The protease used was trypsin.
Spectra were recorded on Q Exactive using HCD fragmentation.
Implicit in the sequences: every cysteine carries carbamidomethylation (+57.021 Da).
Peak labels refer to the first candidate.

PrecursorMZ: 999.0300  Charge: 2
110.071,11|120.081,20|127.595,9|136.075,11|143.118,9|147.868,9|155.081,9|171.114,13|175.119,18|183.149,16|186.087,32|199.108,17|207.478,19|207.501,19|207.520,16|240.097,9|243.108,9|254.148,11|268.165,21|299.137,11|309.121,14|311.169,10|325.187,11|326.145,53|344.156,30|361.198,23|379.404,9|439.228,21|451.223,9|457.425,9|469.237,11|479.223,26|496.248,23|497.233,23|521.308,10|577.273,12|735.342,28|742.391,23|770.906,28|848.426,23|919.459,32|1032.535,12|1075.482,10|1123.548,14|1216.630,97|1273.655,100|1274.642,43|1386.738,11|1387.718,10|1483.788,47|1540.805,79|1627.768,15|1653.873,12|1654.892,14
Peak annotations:
mz,ion
1273.655,y12
1216.630,y11
1540.805,y15
326.145,b4-H2O
1483.788,y14
919.459,y8
186.087,b2
344.156,b4
735.342,y6
770.906,y15 2+
361.198,y2
848.426,y7
496.248,b6-H2O
497.233,b6-NH3
742.391,y14 2+
439.228,b5-H2O
268.165,int(LGP)
175.119,y1
171.114,int(LG)
1032.535,y9
577.273,y4
1653.873,y16
325.187,int(GPLG)
1386.738,y13
243.108,b3
143.118,int(LG-CO)
155.081,int(GP)
Best hit: NAGTLGPLGPSLALSASEWR
Estimated probability: 99%
Calculated monoisotopic mass: 1996.0378 Da
Bonds covered: 15 of 19
Neutral mass: 1996.045 Da
Termini: one end was not made by the enzyme